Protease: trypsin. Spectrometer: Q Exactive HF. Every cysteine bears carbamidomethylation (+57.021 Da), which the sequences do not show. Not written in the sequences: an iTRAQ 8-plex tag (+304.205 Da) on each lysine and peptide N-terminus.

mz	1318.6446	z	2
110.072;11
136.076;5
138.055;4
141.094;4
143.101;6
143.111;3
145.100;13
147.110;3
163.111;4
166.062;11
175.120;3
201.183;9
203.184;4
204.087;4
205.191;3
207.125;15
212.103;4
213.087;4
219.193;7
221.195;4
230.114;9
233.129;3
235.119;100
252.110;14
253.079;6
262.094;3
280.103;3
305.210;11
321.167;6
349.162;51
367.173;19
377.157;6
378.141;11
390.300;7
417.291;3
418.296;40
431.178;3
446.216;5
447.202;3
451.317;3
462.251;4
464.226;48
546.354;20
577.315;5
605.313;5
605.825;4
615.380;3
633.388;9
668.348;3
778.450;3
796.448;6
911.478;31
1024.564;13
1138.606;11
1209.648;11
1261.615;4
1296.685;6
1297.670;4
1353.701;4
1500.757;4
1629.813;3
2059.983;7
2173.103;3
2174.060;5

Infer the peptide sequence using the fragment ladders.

From precursor m/z 1318.6446 and charge 2+, the neutral mass comes to 2635.275 Da.

y series, C-terminal residue first, counted from water plus a proton (19.018):
y2 230.114: +211.096 = possibly N + P (order not shown)
y3 367.173: +137.059 = H
y4 464.226: +97.053 = P
y5 577.315: +113.089 = L/I
What remains between the final y ion and the whole peptide (MH+)? 2058.97 = an open gap

We read the b series from the N-terminus, starting from a proton (1.007):
b1 418.296: +417.289 = L/I with the terminal +304.21
b2 546.354: +128.058 = Q
b3 633.388: +87.034 = S
b4 796.448: +163.060 = Y
b5 911.478: +115.030 = D
b6 1024.564: +113.086 = L/I
b7 1138.606: +114.042 = N
b8 1209.648: +71.042 = A
b9 1296.685: +87.037 = S
b10 1353.701: +57.016 = G
b11 1500.757: +147.056 = F
b12 1629.813: +129.056 = E
b(n) 2059.983: +430.170 = an open gap

What the steps support is LQSYDLNASGFE<430.170>LPH<211.096>; they leave the rest open. L is written for L/I.

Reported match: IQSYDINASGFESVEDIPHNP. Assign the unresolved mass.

SVED accounts for the 430.170 gap (calc. 430.170).
NP accounts for the 211.096 gap (calc. 211.096).
Calculated mass 2635.271 Da; observed 2635.275 Da.

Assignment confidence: 99%
Annotated peaks: imm H = 110.07, imm Y = 136.08, internal PH-CO = 207.13, y2-H2O = 212.10, y2-NH3 = 213.09, y2 = 230.11, internal PH = 235.12, internal HN = 252.11, y3-H2O = 349.16, y3 = 367.17, a1 = 390.30, b1 = 418.30, internal SVED = 431.18, y4-H2O = 446.22, y4-NH3 = 447.20, y4 = 464.23, b2 = 546.35, y5 = 577.32, b3-H2O = 615.38, b3 = 633.39, b4-H2O = 778.45, b4 = 796.45, b5 = 911.48, b6 = 1024.56, b7 = 1138.61, b8 = 1209.65, b9 = 1296.69, b10 = 1353.70, b11 = 1500.76, b12 = 1629.81, b16 = 2059.98